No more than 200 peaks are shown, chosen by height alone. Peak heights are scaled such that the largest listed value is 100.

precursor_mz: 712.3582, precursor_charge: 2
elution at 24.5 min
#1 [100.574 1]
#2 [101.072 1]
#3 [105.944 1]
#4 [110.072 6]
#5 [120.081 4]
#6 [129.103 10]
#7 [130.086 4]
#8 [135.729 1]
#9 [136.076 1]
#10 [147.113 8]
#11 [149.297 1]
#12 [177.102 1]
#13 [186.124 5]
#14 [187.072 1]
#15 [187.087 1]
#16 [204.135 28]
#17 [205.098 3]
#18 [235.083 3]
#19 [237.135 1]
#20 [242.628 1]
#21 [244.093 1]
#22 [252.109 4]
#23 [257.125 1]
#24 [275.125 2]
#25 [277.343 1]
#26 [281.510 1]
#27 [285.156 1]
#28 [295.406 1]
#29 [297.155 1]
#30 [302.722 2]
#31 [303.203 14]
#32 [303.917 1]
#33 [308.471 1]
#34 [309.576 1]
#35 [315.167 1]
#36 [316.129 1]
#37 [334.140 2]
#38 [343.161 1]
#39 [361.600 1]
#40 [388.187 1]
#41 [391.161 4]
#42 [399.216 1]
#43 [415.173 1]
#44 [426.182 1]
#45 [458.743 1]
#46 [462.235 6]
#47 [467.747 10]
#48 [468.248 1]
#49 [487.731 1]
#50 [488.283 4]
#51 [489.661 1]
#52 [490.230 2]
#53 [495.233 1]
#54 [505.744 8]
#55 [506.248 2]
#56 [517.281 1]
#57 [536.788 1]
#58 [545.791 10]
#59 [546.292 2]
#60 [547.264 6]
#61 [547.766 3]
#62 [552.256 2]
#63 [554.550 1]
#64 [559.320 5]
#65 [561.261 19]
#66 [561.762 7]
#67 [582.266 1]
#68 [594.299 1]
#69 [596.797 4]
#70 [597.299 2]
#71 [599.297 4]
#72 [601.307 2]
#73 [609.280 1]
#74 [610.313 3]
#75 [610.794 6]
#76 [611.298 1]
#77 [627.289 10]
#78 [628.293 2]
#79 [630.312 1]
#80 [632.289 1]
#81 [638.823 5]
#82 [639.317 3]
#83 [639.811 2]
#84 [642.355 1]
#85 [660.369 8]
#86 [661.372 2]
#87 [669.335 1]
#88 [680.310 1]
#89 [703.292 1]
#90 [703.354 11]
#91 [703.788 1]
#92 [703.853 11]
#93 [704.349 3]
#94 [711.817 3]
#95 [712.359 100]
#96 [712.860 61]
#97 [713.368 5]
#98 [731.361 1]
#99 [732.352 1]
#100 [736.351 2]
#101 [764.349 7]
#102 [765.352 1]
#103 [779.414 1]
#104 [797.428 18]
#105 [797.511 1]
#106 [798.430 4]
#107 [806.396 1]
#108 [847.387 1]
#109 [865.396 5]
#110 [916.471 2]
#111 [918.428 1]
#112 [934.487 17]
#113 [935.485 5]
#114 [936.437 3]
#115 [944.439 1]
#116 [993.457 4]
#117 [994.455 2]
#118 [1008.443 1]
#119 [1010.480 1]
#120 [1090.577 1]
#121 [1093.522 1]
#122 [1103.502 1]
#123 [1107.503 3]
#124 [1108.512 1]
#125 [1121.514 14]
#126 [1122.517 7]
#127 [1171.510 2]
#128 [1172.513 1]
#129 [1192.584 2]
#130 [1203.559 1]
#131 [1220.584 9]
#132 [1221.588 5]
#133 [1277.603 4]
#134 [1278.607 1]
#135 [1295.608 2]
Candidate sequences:
* FGQ(deam)GVHHTAGQVGK: high, 99%
Modified residues: deamidation on Q3
Backbone bonds with an ion: 13 of 13
From protein: Suprabasin (SBSN, Q6UWP8)
Taxon: Homo sapiens
Precursor neutral mass: 1422.702 Da
Order taken from the database: none
Fragment ions:
imm. Q 101.072
imm. H 110.072
imm. F 120.081
y1-H2O 129.103
y1-NH3 130.086
y1 147.113
a2 177.102
y2-H2O 186.124
internal GQ(deam) 187.072
b2-H2O 187.087
y2 204.135
b2 205.098
internal VH 237.135
internal GQ(deam)G 244.093
internal AGQ 257.125
internal HH 275.125
internal GQV 285.156
y3 303.203
b3-H2O 316.129
b3 334.140
internal GQ(deam)GV 343.161
b4 391.161
y8(2+) 399.216
y9-H2O(2+) 458.743
a5 462.235
y9(2+) 467.747
y9(2+) 13C 468.248
y5 488.283
b5 490.230
y10(2+) 517.281
y11-H2O(2+) 536.788
y11(2+) 545.791
y11(2+) 13C 546.292
b11-H2O(2+) 552.256
y6 559.320
b11(2+) 561.261
b11(2+) 13C 561.762
a6 599.297
y12-H2O(2+) 601.307
b6-H2O 609.280
y12(2+) 610.313
b12(2+) 610.794
b12(2+) 13C 611.298
b6 627.289
b6 13C 628.293
y13(2+) 638.823
y7-H2O 642.355
y7 660.369
y7 13C 661.372
precursor-H2O(2+) 703.354
precursor-H2O(2+) 13C 703.853
precursor-H2O(2+) 13C2 704.349
precursor(2+) 712.359
precursor(2+) 13C 712.860
precursor(2+) 13C2 713.368
a7 736.351
b7 764.349
b7 13C 765.352
y8-H2O 779.414
y8 797.428
y8 13C 798.430
b8-H2O 847.387
b8 865.396
y9-H2O 916.471
b9-H2O 918.428
y9 934.487
y9 13C 935.485
b9 936.437
b10 993.457
b10 13C 994.455
y11 1090.577
a11 1093.522
b11-H2O 1103.502
b11 1121.514
b11 13C 1122.517
a12 1192.584
b12-NH3 1203.559
b12 1220.584
b12 13C 1221.588
b13 1277.603
b13 13C 1278.607

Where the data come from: Biological source: Homo sapiens. Conditions of this sample: material: saliva; clinical group: healthy; fraction: 6. Digestion enzyme: trypsin. Fragmentation type: HCD.